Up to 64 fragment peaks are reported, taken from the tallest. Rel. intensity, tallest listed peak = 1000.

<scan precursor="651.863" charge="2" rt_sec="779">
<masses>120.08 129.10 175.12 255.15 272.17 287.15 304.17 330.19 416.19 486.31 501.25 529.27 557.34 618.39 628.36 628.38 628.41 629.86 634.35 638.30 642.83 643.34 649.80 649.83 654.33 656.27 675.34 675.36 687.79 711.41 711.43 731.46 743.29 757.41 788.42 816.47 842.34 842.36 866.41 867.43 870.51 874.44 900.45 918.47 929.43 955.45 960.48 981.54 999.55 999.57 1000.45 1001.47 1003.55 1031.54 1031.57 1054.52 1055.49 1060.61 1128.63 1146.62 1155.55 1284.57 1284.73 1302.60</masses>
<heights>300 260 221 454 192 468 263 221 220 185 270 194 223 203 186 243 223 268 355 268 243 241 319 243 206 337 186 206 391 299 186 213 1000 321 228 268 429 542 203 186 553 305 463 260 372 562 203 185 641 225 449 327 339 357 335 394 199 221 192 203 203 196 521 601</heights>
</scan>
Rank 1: FRELEAATLPR
Est. probability: 50%
Also possible: FRELEAATIPR (50%)
Leucine and isoleucine cannot be told apart here.
What each peak is (first sequence):
| m/z | ion |
|---|---|
| 120.08 | F immonium |
| 175.12 | y1 |
| 255.15 | y2-NH3 |
| 272.17 | y2 |
| 287.15 | b2-NH3 |
| 416.19 | b3-NH3 |
| 486.31 | y4 |
| 529.27 | b4-NH3 |
| 557.34 | y5 |
| 628.38 | y6 |
| 643.34 | precursor-NH3++ |
| 675.34 | b5 |
| 757.41 | y7 |
| 870.51 | y8 |
| 900.45 | b8-H2O |
| 918.47 | b8 |
| 981.54 | y9-H2O |
| 999.55 | y9 |
| 1031.54 | b9 |
| 1128.63 | b10 |

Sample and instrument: For digestion, trypsin was used. Instrument = Q Exactive HF.